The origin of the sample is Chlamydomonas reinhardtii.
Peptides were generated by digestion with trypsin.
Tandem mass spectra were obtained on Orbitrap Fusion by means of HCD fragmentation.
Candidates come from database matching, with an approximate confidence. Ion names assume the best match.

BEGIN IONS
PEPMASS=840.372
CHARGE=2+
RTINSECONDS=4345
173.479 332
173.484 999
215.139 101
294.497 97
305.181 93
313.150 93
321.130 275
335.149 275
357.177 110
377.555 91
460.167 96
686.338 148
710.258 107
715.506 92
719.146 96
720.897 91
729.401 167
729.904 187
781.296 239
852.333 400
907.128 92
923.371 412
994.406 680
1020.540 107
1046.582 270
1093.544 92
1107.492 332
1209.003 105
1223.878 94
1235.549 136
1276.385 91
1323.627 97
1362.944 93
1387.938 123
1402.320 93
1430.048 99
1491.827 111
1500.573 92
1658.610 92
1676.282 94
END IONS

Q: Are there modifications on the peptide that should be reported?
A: Yes, list carbamidomethylation on C14.

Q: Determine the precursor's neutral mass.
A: Result 1678.729 Da; calc: (m/z − 1.00728) × 2.

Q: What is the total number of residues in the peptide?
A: Residues: 15.

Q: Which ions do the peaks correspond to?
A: 335.149 = y2 +C[+57.0215]R; 710.258 = y5 +MED; 781.296 = y6 +A; 852.333 = y7 +A; 923.371 = y8 +A; 994.406 = y9 +A; 1107.492 = y10 +L; 1235.549 = y11 +Q; 215.139 = b2 +LT; 686.338 = b6; 357.177 = internal DQL; 460.167 = internal TDDQ

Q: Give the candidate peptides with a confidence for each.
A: LTDDQLAAAAMEDC[+57.0215]R
P(correct): 0.99
Alternatives: none found